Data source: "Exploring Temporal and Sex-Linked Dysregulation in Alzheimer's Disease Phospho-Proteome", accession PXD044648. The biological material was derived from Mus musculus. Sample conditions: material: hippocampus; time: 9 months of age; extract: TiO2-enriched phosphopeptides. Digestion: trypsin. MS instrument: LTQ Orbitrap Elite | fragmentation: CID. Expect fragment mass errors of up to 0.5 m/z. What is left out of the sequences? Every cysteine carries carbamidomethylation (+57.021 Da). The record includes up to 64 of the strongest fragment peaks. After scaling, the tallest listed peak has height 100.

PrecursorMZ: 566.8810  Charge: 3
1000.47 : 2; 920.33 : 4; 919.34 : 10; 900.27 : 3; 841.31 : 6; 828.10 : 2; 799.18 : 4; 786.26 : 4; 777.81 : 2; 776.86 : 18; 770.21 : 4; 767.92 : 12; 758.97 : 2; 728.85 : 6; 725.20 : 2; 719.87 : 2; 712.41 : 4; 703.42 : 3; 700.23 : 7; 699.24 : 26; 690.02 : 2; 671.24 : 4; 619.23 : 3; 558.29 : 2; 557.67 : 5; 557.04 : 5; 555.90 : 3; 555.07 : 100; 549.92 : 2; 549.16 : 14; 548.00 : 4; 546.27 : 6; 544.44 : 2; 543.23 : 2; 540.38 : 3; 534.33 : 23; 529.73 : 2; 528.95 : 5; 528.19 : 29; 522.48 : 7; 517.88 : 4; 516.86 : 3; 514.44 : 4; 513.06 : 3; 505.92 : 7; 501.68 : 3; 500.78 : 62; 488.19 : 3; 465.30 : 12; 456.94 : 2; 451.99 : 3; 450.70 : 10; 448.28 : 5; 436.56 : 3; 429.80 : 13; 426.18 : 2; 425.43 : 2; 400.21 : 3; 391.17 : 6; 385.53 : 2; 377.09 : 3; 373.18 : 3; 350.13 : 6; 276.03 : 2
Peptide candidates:
- SHWDDGTNDS[Phospho]DLEK [firm]
Modified residues: phosphorylation on S10
Formula: C66H96N19O32P
Calculated mass: 1697.6206 Da
Mass error: +0.3 ppm
Matched intensity: 32%
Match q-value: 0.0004
Protein: Microtubule-associated protein 1A (Map1a, Q9QYR6)
Residues: 2073-2086
Precursor neutral mass: 1697.621 Da
Residues whose order the peaks leave open: S1-G6, S10-L12
Explained peaks:
m/z 276.03: y2
m/z 400.21: b7^2
m/z 450.70: y7^2
m/z 500.78: y8^2
m/z 534.33: precursor-H3PO4^3
m/z 549.16: b10-H3PO4^2
m/z 671.24: y5
m/z 712.41: b12^2
m/z 767.92: b13-H2O^2
m/z 776.86: b13^2
m/z 786.26: y6
m/z 799.18: b7
m/z 900.27: y7